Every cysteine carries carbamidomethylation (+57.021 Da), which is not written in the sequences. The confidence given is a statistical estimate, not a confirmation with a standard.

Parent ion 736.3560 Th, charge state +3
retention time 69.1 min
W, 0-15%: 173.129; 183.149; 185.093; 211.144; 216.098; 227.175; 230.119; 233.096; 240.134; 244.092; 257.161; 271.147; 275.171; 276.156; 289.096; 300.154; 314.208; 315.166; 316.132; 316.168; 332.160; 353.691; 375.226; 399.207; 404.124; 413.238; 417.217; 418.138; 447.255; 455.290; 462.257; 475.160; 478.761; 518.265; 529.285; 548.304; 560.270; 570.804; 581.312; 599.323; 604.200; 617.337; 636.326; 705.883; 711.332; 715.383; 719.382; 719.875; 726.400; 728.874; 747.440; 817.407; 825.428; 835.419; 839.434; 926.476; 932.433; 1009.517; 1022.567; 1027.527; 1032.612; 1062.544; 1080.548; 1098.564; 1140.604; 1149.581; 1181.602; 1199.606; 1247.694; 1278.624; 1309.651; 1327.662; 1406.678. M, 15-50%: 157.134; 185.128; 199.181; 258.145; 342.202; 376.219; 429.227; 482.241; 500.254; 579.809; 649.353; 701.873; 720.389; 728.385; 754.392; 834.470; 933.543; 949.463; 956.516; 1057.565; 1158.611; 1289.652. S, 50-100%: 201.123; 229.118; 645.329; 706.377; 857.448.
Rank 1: DIIIADCGAESINEPFSVEK 99%
PTMs: only the fixed ones
Calculated mass: 2206.0464 Da
Precursor error: -0.1 ppm
Share of listed intensity explained: 26%
From protein: Peptidyl-prolyl cis-trans isomerase (PSYICH_LOCUS11068, A0A9P0D631)
Position in protein: 200-219
Order taken from the database: D1-I2, A5-C7, G8-A9, P15-F16, E19-K20
What each peak is: 276.156 = y2, 375.226 = y3, 462.257 = y4, 706.377 = y6, 353.691 = y6^2, 835.419 = y7, 949.463 = y8, 1062.544 = y9, 1149.581 = y10, 1278.624 = y11, 1406.678 = y13, 229.118 = b2, 342.202 = b3, 455.290 = b4, 258.145 = y2-H2O, 817.407 = y7-H2O, 932.433 = y8-NH3, 201.123 = a2, 314.208 = a3, 289.096 = int. CGA, 300.154 = int. IAD, 315.166 = int. SIN, 332.160 = int. PFS, 404.124 = int. ADCG, 413.238 = int. IIAD, 418.138 = int. CGAE, 560.270 = int. PFSVE

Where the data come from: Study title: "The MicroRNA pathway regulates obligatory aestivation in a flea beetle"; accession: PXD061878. Sampled organism(s): Psylliodes chrysocephalus. Experimental condition: material: whole body, adult females (pool of 4). The digest was prepared with trypsin. Instrument: Q Exactive (fragmentation by HCD).